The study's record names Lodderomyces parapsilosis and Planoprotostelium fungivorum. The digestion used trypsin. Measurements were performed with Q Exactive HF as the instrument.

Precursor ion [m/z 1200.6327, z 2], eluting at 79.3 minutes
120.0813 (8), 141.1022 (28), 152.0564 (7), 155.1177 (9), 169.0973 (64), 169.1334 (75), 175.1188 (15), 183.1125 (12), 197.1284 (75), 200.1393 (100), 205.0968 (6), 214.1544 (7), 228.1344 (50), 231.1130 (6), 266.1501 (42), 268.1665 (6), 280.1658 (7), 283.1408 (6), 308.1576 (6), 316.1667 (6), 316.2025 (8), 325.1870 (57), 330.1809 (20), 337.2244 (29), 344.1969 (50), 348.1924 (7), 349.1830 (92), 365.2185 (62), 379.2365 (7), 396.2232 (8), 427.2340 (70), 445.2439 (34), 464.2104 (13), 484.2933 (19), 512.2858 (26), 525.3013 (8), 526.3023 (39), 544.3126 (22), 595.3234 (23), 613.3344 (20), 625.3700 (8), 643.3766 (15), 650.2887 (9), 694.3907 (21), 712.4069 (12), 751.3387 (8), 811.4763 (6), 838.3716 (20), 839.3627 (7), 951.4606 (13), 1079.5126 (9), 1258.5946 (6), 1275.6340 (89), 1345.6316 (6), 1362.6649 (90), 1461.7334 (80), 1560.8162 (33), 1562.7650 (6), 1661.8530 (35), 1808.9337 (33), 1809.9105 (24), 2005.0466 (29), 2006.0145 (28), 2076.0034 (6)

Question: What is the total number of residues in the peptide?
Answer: Number of residues: 22.

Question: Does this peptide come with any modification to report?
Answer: No, none.

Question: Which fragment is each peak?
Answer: 175.12 = y1, 349.18 = y3, 464.21 = y4, 650.29 = y5, 751.34 = y6, 838.37 = y7, 951.46 = y8, 1079.51 = y9, 1275.63 = y11, 1362.66 = y12, 1461.73 = y13, 1560.82 = y14, 1661.85 = y15, 1808.93 = y16, 2005.05 = y18, 228.13 = b2, 325.19 = b3, 396.22 = b4, 1345.63 = y12-NH3, 308.16 = b3-NH3, 200.14 = a2, 141.10 = int. PA-CO, 169.10 = int. PA, 169.13 = int. PV-CO, 197.13 = int. PV, 266.15 = int. PAP, 268.17 = int. APV, 330.18 = int. VFT-H2O, 344.20 = int. PVF, 348.19 = int. VFT, 365.22 = int. PAPV, 379.24 = int. LPAP, 445.24 = int. PVFT, 512.29 = int. PAPVF, 525.30 = int. PVQLS, 544.31 = int. PVFTV, 613.33 = int. PAPVFT, 120.08 = imm. F

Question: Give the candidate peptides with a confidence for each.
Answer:
1. NLPAPVFTVVSPVQLSTWDSSR - 0.99

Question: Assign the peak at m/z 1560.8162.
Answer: The signal at m/z 1560.8162 is annotated y14: the last 14 residues (VVSPVQLSTWDSSR), charge 1+.

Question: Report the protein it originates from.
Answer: Ice nucleation protein (PROFUN_00189, A0A2P6P0Y4, Planoprotostelium fungivorum), residues 173 to 194.

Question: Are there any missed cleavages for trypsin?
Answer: It has none.

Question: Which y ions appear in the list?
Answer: y1, y3, y4, y5, y6, y7, y8, y9, y11, y12, y13, y14, y15, y16 and y18.